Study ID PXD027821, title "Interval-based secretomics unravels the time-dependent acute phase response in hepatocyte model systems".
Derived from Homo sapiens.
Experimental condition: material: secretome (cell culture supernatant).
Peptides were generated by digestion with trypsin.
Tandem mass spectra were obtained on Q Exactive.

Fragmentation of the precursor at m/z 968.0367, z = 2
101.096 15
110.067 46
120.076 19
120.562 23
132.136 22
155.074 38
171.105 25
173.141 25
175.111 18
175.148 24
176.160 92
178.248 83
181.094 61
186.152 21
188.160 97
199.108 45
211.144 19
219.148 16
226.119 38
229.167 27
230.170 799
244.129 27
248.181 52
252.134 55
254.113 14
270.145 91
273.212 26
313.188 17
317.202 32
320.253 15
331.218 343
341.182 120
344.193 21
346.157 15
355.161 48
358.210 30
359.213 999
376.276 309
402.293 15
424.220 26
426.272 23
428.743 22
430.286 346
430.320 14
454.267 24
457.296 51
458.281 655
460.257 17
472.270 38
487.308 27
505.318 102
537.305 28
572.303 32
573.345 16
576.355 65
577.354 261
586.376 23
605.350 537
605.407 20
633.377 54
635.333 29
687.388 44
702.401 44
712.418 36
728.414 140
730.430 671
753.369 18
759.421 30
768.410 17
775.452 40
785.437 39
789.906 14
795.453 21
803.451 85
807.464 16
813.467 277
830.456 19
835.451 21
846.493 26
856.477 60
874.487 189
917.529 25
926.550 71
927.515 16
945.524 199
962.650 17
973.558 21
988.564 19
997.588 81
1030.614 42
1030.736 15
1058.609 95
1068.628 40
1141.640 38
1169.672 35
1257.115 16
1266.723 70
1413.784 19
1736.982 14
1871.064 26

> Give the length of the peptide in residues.
14 residues.

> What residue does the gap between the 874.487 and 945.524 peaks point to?
Here the gap is 71.037, a match for alanine (A) with its residue mass of 71.037.

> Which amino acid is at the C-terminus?
That is lysine (K).

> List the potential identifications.
(+229.16)-EVFPTAALM(+15.99)PGAEK(+229.16)
Confidence in the match: near certain

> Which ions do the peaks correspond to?
b1 (359.213); intact tag (230.170); y5 (730.430); b2 (458.281); b3 (605.350); a2 (430.286); a1 (331.218); y1 (376.276); y6-CH4SO (813.467); a3 (577.354); b7 (945.524); b6 (874.487); internal PTAA (341.182); y2 (505.318); b8 (1058.609); internal PTA (270.145); b5 (803.451); y8-CH4SO (997.588); y7-CH4SO (926.550); y11-CH4SO (1266.723); y3 (576.355); b6-H2O (856.477); internal PTA-H2O (252.134); y4 (633.377); internal PGAE (355.161); internal PT (199.108); b4 (702.401); a8 (1030.614); y9-CH4SO (1068.628); a5 (775.452); b5-H2O (785.437); internal PGA (226.119); b9-CH4SO (1141.640); y5-H2O (712.418); y10-CH4SO (1169.672); internal TAA (244.129); y2-H2O (487.308); a6 (846.493); a7 (917.529); internal PTAAL (454.267); b7-H2O (927.515)

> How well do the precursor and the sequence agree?
With a calculated m/z of 968.0367, the error comes to 0.0 ppm.